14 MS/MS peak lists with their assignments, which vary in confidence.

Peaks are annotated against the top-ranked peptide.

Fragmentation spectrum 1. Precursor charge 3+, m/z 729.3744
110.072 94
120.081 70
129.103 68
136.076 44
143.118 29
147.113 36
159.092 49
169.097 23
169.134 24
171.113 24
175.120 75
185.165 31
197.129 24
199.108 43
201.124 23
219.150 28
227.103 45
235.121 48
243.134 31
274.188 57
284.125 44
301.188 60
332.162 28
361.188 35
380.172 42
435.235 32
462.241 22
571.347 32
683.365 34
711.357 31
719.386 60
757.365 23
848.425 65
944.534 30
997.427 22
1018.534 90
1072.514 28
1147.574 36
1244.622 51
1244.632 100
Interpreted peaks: none
First choice: unidentified

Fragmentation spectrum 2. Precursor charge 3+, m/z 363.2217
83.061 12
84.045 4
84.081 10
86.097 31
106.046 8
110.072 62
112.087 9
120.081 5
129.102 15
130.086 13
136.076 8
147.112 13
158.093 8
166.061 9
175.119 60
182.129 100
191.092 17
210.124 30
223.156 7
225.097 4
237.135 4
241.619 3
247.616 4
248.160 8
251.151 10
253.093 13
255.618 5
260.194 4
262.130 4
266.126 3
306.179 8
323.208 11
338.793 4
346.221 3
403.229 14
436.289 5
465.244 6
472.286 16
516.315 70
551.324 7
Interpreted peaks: none
First choice: unidentified

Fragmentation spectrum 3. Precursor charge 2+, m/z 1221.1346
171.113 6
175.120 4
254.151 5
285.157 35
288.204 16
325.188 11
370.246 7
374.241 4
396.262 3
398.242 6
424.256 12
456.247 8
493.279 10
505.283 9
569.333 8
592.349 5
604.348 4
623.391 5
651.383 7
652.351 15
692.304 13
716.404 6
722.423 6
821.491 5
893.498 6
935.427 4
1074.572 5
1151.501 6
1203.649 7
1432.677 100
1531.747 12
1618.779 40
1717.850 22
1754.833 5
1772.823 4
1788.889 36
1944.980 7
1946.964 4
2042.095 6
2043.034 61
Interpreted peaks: none
First choice: not identified

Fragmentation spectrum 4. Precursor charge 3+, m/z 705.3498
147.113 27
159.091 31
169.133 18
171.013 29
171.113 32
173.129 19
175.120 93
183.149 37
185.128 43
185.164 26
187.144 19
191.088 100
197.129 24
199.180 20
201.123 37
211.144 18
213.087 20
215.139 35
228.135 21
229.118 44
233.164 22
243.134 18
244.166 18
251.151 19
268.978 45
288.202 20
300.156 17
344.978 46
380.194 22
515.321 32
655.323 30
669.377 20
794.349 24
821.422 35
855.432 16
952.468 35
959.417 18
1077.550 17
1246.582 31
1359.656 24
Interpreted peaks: none
First choice: no reliable match

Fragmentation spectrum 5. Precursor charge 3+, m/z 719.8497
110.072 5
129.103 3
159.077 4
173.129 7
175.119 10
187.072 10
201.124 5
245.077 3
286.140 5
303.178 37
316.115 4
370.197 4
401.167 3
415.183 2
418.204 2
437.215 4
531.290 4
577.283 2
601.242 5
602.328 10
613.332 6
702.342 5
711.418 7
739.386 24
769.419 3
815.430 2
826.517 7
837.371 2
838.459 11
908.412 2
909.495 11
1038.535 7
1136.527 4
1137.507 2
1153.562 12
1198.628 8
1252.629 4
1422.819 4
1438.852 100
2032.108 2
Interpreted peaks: none
First choice: unknown

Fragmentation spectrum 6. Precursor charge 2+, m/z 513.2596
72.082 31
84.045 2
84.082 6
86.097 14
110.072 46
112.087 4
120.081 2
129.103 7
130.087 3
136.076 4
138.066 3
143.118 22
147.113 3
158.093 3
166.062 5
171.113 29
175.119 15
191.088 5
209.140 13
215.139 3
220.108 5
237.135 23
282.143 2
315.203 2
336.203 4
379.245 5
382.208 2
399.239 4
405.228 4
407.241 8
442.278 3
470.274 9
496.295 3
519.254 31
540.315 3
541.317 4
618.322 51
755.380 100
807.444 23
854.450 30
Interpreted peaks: none
First choice: unknown

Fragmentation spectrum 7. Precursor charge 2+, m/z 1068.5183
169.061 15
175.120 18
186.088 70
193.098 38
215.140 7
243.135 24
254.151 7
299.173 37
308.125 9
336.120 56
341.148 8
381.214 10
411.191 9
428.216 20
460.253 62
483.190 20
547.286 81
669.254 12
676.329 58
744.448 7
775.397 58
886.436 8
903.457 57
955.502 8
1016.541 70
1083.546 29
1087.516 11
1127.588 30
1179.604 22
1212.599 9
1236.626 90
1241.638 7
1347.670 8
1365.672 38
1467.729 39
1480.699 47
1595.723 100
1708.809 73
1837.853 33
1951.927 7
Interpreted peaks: none
First choice: no confident match

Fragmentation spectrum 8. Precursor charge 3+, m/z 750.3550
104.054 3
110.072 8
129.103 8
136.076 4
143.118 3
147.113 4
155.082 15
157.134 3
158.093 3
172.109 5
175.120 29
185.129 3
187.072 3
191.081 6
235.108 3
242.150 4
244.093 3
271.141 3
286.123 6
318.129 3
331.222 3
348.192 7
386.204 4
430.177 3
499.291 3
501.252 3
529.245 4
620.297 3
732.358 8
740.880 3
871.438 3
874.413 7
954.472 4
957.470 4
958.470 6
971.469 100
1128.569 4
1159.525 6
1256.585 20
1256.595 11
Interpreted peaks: none
First choice: no confident match

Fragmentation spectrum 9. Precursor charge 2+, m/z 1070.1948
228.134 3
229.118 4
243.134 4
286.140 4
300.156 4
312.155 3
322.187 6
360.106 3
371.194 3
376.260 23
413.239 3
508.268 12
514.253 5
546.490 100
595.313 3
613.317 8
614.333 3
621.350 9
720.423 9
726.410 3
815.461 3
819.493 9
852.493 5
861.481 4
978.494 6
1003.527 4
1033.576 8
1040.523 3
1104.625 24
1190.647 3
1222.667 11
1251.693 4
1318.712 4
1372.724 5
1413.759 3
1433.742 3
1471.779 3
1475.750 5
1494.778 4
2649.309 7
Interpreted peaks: none
First choice: not identified

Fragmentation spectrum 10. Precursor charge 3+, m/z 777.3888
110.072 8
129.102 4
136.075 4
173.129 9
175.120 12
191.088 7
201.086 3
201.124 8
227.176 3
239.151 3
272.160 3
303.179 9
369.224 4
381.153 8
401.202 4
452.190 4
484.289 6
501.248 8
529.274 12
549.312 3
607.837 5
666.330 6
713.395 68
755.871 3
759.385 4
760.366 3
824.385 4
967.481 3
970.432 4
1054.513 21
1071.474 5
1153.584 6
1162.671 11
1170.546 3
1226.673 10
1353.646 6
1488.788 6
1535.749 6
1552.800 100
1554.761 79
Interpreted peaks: none
First choice: no confident match

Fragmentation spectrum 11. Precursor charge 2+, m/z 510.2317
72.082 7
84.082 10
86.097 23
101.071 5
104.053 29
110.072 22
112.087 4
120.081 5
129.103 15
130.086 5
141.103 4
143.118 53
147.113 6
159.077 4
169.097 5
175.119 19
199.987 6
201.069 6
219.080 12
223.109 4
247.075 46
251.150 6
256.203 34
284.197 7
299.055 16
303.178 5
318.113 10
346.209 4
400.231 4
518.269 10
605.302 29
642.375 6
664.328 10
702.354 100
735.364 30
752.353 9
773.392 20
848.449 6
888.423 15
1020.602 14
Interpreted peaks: none
First choice: unidentified

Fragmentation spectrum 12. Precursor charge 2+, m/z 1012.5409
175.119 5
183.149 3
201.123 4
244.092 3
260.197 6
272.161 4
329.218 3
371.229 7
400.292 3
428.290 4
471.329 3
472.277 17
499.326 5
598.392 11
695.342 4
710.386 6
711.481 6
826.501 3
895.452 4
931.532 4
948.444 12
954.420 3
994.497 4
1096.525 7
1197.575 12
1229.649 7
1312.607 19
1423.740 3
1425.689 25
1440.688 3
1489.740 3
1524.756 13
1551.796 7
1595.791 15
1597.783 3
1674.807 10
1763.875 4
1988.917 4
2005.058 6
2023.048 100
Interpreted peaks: none
First choice: unknown

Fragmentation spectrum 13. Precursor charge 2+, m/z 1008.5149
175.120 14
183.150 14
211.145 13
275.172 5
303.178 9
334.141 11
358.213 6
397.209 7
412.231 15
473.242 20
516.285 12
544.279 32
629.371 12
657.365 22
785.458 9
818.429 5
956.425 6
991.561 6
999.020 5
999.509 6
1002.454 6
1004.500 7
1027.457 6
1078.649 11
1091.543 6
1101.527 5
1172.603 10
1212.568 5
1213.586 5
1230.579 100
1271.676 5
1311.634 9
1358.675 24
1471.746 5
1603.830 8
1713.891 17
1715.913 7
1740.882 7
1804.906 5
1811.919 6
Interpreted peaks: none
First choice: unidentified

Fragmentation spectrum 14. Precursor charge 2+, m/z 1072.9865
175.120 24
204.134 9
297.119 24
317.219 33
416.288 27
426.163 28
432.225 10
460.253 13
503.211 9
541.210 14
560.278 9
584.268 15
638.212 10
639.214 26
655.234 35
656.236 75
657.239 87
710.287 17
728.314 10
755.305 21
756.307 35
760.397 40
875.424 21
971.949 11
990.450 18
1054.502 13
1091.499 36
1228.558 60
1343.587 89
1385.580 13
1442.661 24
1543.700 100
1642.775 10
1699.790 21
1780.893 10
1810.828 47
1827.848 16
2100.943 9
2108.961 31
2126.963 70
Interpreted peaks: none
First choice: no confident match

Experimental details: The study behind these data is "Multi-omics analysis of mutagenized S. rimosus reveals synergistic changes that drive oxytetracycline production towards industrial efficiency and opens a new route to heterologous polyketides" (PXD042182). The material is from Streptomyces rimosus subsp. rimosus. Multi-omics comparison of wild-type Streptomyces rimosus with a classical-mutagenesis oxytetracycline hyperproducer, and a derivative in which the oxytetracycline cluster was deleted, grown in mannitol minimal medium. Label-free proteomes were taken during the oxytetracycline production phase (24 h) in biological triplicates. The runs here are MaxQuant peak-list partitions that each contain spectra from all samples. Protease used: trypsin. Data were collected on Q Exactive HF. Fragment m/z values are singly charged equivalents where a charge could be assigned, and as recorded otherwise.